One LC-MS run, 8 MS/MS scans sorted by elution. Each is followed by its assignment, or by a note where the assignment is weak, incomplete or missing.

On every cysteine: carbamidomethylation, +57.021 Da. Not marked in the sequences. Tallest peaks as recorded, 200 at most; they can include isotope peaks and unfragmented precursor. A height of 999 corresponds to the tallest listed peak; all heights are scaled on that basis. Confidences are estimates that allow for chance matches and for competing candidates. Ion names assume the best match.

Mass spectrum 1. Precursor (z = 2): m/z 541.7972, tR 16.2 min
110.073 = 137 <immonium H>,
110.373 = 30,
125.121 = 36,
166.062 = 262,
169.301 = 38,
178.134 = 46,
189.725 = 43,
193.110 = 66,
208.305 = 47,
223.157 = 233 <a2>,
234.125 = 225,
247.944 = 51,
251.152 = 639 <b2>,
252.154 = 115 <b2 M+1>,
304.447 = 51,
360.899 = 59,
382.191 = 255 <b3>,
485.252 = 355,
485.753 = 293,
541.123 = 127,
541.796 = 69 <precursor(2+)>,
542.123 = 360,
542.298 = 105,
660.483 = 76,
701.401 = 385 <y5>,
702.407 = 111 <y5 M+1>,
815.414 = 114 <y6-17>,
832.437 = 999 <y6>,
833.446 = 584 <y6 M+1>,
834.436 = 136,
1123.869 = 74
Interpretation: HIMQ[Deamidated]RIQR [speculative, 20%]; alternatively HIMQRIQ[Deamidated]R [speculative, 15%]

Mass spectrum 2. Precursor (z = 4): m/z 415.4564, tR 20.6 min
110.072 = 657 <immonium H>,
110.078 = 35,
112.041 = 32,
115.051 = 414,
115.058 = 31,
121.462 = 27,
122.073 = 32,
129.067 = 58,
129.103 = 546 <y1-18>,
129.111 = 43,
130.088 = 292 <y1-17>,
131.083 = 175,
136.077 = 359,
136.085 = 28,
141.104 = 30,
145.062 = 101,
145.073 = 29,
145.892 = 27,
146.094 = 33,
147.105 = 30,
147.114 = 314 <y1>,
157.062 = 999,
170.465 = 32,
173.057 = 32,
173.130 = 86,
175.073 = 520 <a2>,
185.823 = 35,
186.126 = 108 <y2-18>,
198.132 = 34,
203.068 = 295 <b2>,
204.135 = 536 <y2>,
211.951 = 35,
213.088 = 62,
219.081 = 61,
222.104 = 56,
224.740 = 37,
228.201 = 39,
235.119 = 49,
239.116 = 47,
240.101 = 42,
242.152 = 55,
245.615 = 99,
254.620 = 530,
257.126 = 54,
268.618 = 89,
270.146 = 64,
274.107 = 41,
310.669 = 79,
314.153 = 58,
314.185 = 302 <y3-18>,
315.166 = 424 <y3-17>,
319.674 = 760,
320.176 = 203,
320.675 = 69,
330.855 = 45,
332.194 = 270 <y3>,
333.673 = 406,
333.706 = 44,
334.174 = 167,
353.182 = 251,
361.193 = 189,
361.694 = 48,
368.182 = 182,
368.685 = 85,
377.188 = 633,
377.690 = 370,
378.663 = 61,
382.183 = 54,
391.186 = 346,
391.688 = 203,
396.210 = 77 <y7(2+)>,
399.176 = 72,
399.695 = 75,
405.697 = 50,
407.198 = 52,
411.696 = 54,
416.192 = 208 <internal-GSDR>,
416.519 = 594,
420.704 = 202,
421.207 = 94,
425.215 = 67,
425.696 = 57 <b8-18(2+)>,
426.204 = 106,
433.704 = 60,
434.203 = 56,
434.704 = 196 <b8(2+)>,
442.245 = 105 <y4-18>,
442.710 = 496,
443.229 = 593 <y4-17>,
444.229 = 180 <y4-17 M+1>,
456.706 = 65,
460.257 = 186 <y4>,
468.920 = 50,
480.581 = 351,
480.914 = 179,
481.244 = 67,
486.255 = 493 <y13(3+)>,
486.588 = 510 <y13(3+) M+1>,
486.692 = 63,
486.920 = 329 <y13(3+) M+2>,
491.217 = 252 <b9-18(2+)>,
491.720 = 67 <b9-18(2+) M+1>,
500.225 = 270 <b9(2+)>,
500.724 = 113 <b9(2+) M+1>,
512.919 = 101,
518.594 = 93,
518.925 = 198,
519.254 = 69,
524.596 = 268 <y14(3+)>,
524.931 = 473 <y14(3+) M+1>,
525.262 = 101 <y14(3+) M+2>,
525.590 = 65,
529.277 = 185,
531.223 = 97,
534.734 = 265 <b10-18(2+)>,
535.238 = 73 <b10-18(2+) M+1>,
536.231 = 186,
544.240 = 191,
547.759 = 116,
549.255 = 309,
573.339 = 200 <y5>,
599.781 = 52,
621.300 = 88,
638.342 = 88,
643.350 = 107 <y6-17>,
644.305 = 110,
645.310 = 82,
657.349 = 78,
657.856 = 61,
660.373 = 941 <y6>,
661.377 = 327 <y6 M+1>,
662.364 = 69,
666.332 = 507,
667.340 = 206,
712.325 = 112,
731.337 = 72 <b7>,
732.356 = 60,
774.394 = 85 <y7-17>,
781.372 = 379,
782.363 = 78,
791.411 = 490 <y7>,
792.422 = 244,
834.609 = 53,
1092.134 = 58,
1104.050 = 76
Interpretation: SDGSDRLHMSLQQGK [firm, 99%]
Source protein: BAR/IMD domain-containing adapter protein 2 (BAIAP2, Q9UQB8)

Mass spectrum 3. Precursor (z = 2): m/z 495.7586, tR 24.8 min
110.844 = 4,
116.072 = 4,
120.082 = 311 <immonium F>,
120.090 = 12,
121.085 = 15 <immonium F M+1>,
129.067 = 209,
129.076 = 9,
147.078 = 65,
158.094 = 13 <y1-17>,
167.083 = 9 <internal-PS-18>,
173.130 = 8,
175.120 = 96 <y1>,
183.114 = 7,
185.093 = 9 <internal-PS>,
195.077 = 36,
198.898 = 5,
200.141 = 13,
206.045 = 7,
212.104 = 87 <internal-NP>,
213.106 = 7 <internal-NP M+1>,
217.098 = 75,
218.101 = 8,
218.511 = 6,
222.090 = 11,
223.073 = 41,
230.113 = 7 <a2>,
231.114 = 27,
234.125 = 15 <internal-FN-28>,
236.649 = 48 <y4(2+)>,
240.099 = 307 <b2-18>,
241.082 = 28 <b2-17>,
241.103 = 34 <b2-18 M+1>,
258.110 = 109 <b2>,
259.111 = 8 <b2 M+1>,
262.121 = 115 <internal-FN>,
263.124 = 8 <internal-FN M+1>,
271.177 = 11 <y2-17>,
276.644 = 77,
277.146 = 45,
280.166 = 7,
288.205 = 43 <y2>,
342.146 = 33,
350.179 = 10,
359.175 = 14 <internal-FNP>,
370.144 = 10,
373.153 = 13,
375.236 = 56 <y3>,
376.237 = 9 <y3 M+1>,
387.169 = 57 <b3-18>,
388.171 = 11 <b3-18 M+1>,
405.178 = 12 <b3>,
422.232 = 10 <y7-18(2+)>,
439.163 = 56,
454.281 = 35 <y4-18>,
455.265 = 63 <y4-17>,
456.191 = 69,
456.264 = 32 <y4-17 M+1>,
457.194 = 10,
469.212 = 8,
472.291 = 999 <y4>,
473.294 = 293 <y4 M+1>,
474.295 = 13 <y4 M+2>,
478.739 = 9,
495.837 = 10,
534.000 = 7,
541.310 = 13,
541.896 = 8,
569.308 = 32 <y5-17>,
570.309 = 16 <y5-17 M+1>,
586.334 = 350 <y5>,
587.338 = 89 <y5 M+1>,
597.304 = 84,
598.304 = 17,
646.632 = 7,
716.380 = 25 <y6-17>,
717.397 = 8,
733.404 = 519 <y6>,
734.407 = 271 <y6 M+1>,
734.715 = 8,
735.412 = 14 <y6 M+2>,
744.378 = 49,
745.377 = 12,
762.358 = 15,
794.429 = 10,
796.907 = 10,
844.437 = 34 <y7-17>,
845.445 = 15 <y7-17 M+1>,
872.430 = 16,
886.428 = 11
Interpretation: EQFNPSLR [firm, 99%]
Source protein: BAR/IMD domain-containing adapter protein 2 (BAIAP2, Q9UQB8)

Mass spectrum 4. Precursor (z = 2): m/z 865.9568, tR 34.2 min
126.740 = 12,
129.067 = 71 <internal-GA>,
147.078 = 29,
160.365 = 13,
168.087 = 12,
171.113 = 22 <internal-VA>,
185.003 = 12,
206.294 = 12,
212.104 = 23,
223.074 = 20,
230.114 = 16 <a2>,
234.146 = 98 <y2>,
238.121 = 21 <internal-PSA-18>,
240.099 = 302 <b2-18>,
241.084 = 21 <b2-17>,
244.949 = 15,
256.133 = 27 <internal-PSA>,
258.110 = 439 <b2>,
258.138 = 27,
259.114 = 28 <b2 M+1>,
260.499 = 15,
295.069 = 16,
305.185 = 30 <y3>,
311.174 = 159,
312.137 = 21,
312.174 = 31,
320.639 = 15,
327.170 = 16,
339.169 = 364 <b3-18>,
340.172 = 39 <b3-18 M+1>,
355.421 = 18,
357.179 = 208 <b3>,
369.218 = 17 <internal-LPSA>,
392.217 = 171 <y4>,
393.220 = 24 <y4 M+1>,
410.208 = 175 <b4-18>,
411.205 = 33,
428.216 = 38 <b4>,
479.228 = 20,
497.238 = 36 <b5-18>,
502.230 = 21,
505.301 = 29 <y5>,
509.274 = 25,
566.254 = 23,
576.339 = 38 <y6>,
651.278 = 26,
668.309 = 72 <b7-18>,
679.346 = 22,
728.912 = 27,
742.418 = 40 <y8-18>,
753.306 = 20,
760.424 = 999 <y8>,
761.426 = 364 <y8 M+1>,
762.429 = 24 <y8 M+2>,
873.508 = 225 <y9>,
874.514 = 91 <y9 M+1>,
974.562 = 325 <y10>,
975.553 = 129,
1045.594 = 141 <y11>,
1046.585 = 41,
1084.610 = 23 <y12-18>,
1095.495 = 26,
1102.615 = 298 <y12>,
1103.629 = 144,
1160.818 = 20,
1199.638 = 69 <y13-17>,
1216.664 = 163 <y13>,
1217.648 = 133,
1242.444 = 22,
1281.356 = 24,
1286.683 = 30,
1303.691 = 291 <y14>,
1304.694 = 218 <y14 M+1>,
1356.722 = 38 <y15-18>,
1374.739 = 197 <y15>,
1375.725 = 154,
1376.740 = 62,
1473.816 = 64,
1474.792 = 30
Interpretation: Q[Deamidated]QVASNGATLPSALSASK [firm, 98%]
Source protein: BAR/IMD domain-containing adapter protein 2 (BAIAP2, Q9UQB8)

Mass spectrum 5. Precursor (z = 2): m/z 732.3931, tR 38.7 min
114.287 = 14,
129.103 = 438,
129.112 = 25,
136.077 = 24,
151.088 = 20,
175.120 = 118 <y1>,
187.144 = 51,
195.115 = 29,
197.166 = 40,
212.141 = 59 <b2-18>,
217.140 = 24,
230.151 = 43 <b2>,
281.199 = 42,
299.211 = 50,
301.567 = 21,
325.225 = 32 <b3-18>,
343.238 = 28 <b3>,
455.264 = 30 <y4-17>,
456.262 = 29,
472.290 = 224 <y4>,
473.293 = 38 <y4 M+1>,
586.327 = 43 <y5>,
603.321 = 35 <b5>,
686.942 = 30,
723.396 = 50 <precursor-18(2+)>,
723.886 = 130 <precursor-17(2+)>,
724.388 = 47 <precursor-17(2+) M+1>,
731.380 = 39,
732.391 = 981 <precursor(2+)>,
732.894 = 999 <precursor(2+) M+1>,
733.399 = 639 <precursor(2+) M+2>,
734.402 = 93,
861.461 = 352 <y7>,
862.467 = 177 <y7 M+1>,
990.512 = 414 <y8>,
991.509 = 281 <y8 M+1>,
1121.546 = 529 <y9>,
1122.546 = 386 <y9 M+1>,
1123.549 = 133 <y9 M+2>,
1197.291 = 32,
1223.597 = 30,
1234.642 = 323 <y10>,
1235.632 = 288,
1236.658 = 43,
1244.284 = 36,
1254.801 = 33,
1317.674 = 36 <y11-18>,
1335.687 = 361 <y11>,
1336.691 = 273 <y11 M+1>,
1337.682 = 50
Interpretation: KTIMEQFNPSLR [firm, 99%]
Source protein: BAR/IMD domain-containing adapter protein 2 (BAIAP2, Q9UQB8)

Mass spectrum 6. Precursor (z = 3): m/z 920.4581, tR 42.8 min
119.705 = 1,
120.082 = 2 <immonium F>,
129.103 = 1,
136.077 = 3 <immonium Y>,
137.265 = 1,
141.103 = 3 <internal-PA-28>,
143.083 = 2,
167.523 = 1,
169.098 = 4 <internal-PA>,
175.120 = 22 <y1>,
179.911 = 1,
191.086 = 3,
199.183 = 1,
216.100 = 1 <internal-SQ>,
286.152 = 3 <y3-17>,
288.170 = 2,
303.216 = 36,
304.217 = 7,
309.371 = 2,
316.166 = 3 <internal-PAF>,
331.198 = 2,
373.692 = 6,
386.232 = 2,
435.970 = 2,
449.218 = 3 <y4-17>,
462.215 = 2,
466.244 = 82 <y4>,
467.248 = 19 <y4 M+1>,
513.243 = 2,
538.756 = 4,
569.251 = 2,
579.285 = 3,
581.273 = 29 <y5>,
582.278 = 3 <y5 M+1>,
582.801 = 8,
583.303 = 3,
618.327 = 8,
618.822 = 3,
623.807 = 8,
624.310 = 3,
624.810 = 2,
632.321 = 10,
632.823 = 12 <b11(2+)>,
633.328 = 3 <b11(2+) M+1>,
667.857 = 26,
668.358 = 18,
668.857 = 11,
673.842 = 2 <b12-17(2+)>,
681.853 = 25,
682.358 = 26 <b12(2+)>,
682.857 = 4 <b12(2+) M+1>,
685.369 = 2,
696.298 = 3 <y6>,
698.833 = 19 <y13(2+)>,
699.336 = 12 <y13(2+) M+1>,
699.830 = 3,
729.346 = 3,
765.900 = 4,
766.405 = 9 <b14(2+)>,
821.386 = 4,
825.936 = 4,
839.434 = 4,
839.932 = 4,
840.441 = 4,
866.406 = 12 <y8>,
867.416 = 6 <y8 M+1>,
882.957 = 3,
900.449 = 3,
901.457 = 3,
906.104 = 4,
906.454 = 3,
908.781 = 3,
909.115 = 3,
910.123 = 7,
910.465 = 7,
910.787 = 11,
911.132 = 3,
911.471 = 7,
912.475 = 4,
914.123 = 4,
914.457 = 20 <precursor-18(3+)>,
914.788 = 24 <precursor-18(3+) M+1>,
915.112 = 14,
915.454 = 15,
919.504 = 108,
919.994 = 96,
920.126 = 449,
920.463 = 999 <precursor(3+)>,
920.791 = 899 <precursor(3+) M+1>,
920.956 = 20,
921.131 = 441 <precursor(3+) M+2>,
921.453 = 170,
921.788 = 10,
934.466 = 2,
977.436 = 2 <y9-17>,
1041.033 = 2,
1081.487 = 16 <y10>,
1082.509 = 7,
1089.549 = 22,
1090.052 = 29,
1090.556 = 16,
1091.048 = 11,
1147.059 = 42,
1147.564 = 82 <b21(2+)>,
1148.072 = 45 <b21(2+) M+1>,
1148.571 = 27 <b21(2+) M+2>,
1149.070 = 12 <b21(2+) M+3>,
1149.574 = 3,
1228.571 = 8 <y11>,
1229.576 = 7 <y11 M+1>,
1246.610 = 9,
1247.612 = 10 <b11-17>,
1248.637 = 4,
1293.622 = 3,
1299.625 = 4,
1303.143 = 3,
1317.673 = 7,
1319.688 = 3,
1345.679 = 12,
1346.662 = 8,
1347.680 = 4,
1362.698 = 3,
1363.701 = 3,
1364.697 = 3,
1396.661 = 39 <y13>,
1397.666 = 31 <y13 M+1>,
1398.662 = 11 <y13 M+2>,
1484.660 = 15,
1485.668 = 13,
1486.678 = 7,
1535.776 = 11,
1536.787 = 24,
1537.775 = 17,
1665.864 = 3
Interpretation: [Carbamyl]-SGFKQRPYSVAVPAFSQGLDDYGAR [good, 90%]
Source protein: BAR/IMD domain-containing adapter protein 2 (BAIAP2, Q9UQB8)

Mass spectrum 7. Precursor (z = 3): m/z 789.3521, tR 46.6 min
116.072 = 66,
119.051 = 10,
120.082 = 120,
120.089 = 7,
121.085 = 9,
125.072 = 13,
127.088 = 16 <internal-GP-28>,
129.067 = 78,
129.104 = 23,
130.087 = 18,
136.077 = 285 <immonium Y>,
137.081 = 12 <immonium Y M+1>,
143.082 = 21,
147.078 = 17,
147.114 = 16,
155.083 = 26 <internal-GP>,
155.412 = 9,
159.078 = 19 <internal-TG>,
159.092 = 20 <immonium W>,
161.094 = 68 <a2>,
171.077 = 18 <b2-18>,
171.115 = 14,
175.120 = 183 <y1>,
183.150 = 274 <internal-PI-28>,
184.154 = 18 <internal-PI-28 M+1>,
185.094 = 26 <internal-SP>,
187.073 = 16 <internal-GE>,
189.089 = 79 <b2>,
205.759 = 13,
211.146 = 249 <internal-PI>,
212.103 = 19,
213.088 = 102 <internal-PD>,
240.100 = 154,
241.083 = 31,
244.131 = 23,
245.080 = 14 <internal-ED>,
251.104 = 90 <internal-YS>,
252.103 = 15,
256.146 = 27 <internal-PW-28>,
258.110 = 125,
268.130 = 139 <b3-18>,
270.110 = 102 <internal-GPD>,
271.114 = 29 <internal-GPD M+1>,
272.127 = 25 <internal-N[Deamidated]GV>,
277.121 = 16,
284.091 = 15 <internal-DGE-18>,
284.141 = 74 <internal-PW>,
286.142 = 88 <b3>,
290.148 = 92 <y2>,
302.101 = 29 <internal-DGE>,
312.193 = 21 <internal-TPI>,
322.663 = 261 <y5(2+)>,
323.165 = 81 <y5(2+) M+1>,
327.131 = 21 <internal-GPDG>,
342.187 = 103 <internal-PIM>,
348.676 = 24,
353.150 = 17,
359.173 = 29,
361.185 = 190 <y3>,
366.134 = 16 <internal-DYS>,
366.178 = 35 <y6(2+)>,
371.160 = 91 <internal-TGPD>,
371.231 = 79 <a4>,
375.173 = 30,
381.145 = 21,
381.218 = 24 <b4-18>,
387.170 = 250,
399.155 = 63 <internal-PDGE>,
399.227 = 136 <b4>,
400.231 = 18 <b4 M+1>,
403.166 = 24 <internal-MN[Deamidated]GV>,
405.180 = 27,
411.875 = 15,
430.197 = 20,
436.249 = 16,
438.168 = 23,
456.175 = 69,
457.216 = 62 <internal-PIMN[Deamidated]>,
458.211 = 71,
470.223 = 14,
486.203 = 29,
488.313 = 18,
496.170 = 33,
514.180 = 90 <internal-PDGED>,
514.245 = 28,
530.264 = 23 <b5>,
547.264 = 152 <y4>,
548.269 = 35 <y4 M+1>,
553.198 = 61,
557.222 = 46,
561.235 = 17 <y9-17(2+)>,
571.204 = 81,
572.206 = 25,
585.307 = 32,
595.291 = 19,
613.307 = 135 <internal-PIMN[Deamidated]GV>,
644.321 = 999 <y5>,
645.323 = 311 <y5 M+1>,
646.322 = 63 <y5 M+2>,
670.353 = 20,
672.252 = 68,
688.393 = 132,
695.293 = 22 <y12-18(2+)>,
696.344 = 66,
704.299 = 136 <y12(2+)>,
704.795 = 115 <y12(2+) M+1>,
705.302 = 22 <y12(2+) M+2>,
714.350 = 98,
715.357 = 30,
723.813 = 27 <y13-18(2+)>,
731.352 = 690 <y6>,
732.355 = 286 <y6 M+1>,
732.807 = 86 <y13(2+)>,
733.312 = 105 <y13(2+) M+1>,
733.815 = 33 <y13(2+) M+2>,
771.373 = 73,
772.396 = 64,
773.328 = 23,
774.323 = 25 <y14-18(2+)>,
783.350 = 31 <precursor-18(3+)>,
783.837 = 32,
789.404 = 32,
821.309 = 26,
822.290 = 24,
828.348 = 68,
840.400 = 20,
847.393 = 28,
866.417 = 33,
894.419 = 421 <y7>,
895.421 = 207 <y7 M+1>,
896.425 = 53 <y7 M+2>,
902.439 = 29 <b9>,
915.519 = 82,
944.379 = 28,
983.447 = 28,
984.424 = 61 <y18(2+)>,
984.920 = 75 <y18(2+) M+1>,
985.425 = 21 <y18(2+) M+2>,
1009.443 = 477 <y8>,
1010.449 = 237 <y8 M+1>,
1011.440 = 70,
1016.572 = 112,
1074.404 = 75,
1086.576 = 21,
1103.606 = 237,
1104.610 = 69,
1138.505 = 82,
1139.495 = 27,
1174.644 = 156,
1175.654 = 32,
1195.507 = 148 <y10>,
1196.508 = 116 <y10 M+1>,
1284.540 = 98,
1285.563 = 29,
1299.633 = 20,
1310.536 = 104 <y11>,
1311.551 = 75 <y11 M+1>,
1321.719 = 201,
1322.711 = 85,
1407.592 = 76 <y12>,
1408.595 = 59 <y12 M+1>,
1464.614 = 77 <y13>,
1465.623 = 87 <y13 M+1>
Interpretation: STPIMN[Deamidated]GVTGPDGEDYSPWADR [firm, 99%]
Source protein: BAR/IMD domain-containing adapter protein 2 (BAIAP2, Q9UQB8)

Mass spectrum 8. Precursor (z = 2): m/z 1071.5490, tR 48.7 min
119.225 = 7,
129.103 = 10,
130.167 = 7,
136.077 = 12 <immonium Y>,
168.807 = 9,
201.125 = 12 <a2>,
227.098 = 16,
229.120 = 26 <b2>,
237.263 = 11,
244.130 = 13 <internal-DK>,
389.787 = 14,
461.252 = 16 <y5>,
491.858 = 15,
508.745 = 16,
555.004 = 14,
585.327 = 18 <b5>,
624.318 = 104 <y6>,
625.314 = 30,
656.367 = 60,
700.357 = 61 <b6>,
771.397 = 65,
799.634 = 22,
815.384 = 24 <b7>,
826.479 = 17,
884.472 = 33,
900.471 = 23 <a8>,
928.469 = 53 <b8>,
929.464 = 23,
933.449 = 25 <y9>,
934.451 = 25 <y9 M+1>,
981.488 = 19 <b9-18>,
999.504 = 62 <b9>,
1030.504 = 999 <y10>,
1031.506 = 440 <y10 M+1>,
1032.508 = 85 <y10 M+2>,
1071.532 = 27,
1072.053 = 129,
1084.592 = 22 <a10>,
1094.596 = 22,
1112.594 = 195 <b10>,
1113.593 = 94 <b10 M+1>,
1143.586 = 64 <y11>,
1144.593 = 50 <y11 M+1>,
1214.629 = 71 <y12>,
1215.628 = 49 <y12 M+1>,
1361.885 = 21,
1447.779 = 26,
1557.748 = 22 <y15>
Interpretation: N[Deamidated]LLDKDDLAIPPPDYGAASR [firm, 99%]
Source protein: BAR/IMD domain-containing adapter protein 2 (BAIAP2, Q9UQB8)

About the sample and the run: The sample is from Homo sapiens. Fragment ions were generated by HCD.